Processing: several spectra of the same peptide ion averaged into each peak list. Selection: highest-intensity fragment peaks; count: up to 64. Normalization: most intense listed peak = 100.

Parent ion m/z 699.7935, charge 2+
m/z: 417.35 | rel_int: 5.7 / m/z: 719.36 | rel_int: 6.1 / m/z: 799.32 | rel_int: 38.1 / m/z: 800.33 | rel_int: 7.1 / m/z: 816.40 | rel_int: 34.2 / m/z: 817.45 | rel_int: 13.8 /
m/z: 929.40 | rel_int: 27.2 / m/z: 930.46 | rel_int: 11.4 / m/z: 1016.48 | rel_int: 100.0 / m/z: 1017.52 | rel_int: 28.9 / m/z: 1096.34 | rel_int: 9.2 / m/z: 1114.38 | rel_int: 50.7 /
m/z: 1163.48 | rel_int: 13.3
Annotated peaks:
m/z 417.35: y3
m/z 799.32: y6
m/z 1114.38: y9
m/z 1096.34: b9
m/z 816.40: y7-H3PO4
m/z 929.40: y8-H3PO4
m/z 1016.48: y9-H3PO4
m/z 1163.48: y10-H3PO4
m/z 800.33: y6 isotope
m/z 817.45: y7-H3PO4 isotope
m/z 930.46: y8-H3PO4 isotope
m/z 1017.52: y9-H3PO4 isotope
Putative peptide: HFSIDS(ph)TNNQR, 55%; else HFSIDST(ph)NNQR, 40%; else HFS(ph)IDSTNNQR, 5%
Positional isomers that this scan does not fully resolve.

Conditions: The sample analysed here came from Plasmodium falciparum. The technique used to fragment the peptides was CID. Low-resolution MS/MS; allow 0.5 m/z on fragment masses.